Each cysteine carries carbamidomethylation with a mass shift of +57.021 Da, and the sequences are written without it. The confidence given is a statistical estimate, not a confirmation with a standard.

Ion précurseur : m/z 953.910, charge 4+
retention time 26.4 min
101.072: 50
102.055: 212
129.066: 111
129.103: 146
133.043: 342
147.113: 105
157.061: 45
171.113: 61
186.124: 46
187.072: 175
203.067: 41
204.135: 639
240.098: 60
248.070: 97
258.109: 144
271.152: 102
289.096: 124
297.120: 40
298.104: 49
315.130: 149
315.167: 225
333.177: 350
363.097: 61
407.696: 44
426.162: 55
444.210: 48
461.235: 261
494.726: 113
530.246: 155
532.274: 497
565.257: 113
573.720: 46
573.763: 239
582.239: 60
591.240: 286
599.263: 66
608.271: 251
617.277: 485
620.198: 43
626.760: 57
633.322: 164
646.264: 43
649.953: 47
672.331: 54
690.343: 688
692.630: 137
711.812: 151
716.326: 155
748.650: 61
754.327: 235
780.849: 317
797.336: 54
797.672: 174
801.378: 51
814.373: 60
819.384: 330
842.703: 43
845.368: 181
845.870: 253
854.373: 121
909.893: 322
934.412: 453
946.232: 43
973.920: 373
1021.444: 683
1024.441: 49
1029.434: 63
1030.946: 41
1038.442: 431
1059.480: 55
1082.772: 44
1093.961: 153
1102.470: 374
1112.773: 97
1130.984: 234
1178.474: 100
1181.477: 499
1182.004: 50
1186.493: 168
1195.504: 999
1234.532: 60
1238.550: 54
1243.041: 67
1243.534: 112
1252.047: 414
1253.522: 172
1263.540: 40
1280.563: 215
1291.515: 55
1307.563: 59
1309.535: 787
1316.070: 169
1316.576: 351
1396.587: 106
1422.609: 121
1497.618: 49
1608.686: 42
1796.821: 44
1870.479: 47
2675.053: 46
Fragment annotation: 147.113 (y1) | 204.135 (y2) | 333.177 (y3) | 461.235 (y4) | 532.274 (y5) | 633.322 (y6) | 690.343 (y7) | 819.384 (y8) | 934.412 (y9) | 1021.444 (y10) | 1181.477 (y11) | 591.240 (y11(2+)) | 626.760 (y12(2+)) | 1309.535 (y13) | 1422.609 (y14) | 711.812 (y14(2+)) | 1608.686 (y16) | 271.152 (b2) | 814.373 (b8) | 407.696 (b8(2+)) | 494.726 (b10(2+)) | 1059.480 (b11) | 530.246 (b11(2+)) | 573.763 (b12(2+)) | 617.277 (b13(2+)) | 716.326 (b15(2+)) | 780.849 (b16(2+)) | 845.368 (b17(2+)) | 909.893 (b18(2+)) | 973.920 (b19(2+)) | 1038.442 (b20(2+)) | 692.630 (b20(3+)) | 1102.470 (b21(2+)) | 1130.984 (b22(2+)) | 754.327 (b22(3+)) | 1195.504 (b23(2+)) | 797.336 (b23(3+)) | 1252.047 (b24(2+)) | 1280.563 (b25(2+)) | 1316.070 (b26(2+)) | 129.103 (y1-H2O) | 186.124 (y2-H2O) | 315.167 (y3-H2O) | 672.331 (y7-H2O) | 801.378 (y8-H2O) | 582.239 (y11-H2O(2+)) | 1291.515 (y13-H2O) | 646.264 (y13-H2O(2+)) | 608.271 (b13-H2O(2+)) | 1029.434 (b20-H2O(2+)) | 1093.961 (b21-NH3(2+)) | 1186.493 (b23-H2O(2+)) | 1243.041 (b24-H2O(2+)) | 1243.534 (b24-NH3(2+)) | 1307.563 (b26-NH3(2+)) | 129.066 (internal GA) | 171.113 (internal IG) | 187.072 (internal EG) | 203.067 (internal DS) | 240.098 (internal EQ-H2O) | 248.070 (internal CS) | 258.109 (internal EQ) | 289.096 (internal GAC) | 297.120 (internal EQG-H2O) | 315.130 (internal EQG) | 363.097 (internal CSD) | 101.072 (imm Q) | 102.055 (imm E) | 133.043 (imm C(cam)) | 797.672 (b23(3+) M+1) | 845.870 (b17(2+) M+1) | 1316.576 (b26(2+) M+1)
Leading candidate: NRKEGGGDSSASSPTEEEQEQGEIGACSDEGTAQEGK with an M+1 precursor
Probability: 90%
Modifications: only the fixed ones
Elemental formula: C147H235N47O70S
Monoisotopic mass: 3810.5995 Da
From protein: MARCKS-related protein (MARCKSL1, P49006)
Location: 108-144
Species: Homo sapiens
Observed mass: 3811.611 Da (M+1 peak)
Order taken from the database: N1-R2, K3-D8, P14-T15

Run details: The sample originates from Homo sapiens. The protease here was trypsin. The method of fragmentation was HCD.